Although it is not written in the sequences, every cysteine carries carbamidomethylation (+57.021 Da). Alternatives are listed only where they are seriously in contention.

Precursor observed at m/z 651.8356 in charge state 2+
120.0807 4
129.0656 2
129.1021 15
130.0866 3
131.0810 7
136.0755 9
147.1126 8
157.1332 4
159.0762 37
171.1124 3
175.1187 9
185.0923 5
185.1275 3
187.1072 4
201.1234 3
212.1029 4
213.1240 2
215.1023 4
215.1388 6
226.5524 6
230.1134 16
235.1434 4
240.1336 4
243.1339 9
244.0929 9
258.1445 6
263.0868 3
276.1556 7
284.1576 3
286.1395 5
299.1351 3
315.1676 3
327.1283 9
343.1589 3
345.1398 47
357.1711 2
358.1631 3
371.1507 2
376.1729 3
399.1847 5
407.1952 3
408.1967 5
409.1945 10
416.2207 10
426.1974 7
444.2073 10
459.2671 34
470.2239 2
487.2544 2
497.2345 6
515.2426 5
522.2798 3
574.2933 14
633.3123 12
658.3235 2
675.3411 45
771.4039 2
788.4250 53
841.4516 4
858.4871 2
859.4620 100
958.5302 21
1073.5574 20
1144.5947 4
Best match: TGADVALTN[Deamidated]GGGIR (confidence 99%)
Modifications: deamidation on N9
Elemental formula: C53H91N17O21
Precursor error: -0.7 ppm
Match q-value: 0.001
Protein's organism: Fervidobacterium pennivorans
Observed mass: 1301.657 Da
Peak identities: y1 (175.1187), y5 (459.2671), y6 (574.2933), y7 (675.3411), y8 (788.4250), y9 (859.4620), y10 (958.5302), y11 (1073.5574), y12 (1144.5947), b2 (159.0762), b3 (230.1134), b4 (345.1398), b5 (444.2073), b6 (515.2426), y8-NH3 (771.4039), y9-H2O (841.4516), b3-H2O (212.1029), b4-H2O (327.1283), b5-H2O (426.1974), b6-H2O (497.2345), a2 (131.0810), internal GA (129.0656), internal AL-CO (157.1332), internal VA (171.1124), internal AL (185.1275), internal DV-CO (187.1072), internal DV (215.1023), internal LT (215.1388), internal GAD (244.0929), internal ADV (286.1395), internal GADV (343.1589)

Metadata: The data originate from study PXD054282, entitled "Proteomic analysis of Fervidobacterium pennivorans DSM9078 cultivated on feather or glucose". The sample was taken from Fervidobacterium pennivorans DSM 9078. The sample: strain: DSM 9078; genome: CP003260. Digestion protease: trypsin. Instrument of acquisition: Orbitrap Exploris 480.